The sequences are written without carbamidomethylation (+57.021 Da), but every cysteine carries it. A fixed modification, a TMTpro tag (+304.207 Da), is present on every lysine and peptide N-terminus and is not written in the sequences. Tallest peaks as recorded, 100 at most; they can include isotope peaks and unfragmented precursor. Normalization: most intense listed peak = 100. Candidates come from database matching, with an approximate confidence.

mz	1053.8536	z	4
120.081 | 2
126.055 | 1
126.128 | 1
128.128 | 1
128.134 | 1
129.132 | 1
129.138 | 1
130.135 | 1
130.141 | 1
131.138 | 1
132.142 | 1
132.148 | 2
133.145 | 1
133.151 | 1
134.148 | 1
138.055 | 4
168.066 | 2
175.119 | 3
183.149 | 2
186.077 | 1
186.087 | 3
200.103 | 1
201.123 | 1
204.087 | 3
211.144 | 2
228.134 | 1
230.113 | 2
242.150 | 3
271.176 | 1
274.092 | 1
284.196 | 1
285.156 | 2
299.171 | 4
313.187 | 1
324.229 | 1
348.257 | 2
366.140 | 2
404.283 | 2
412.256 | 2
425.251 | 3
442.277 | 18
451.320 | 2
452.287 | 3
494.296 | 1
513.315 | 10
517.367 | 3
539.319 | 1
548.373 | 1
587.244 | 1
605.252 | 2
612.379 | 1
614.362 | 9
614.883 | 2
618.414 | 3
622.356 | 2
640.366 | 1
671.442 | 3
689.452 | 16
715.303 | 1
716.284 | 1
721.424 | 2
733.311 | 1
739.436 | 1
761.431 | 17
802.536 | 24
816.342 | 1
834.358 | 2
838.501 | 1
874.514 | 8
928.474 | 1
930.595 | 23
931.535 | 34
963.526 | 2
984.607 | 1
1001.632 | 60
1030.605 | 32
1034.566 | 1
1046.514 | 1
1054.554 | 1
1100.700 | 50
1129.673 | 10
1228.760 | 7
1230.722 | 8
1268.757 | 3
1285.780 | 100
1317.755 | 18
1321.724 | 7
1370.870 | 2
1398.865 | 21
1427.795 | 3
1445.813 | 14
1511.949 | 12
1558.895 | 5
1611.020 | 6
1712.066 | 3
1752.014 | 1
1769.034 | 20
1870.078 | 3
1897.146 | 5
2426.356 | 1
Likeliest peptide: VLTALQAVQGLLVTQGGSSSQTPLLQSTVVGLFTAPGLR
Match probability: 99%
Elemental formula: C182[13C]7H320N48[15N]2O57; Explained intensity: 92%; Protein: Angiotensinogen (Agt, P01015); Location: 170-208; Taxon: Rattus norvegicus; Observed mass: 4211.385 Da
Peak labels: 1285.78: b10 | 1001.63: b7 | 1100.70: b8 | 931.54: y9 | 1030.61: y10 | 802.54: b5 | 930.60: b6 | 1398.87: b11 | 1769.03: y17 | 442.28: y4 | 1317.76: y13 | 761.43: y7 | 689.45: b4 | 1445.81: y14 | 1511.95: b12 | 1129.67: y11 | 513.32: y5 | 614.36: y6 | 1230.72: y12 | 874.51: y8 | 1228.76: b9 | 1611.02: b13 | 1897.15: b16 | 1558.90: y15 | 299.17: y6-NH3²⁺ | 618.41: b3 | 671.44: b4-H2O | 425.25: y4-NH3 | 175.12: y1 | 186.09: internal-QG | 1870.08: y18 | 1712.07: b14 | 452.29: internal-PLLQ | 1427.80: y14-H2O | 242.15: internal-LQ | 517.37: b2 | 1268.76: b10-NH3 | 211.14: internal-PL | 120.08: F immonium | 404.28: b1 | 285.16: internal-VQG | 230.11: internal-TQ | 183.15: internal-PL-CO | 1370.87: a11 | 132.15: tag reporter | 412.26: internal-LQAV | 539.32: internal-PLLQS | 128.13: tag reporter | 324.23: internal-PLL | 271.18: y2-NH3 | 284.20: internal-GLL | 129.14: tag reporter | 1752.01: y17-NH3 | 130.14: tag reporter | 313.19: internal-ALQ | 133.15: tag reporter | 201.12: internal-VT | 131.14: tag reporter | 132.14: tag reporter | 134.15: tag reporter | 128.13: tag reporter | 228.13: internal-VQ | 129.13: tag reporter | 133.15: tag reporter | 130.14: tag reporter | 200.10: internal-QA | 984.61: b7-NH3 | 2426.36: b22-H2O | 126.13: tag reporter | 640.37: internal-PLLQST

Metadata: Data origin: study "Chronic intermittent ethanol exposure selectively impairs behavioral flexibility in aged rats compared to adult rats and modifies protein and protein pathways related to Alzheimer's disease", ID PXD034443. Organism(s): Rattus norvegicus. Recorded for this sample: material: hippocampus; time: young adult (8 weeks old at start); tmt mix: ethanol gavage and water gavage rats; fraction: 19. Enzyme: trypsin. These spectra were measured on Q Exactive HF.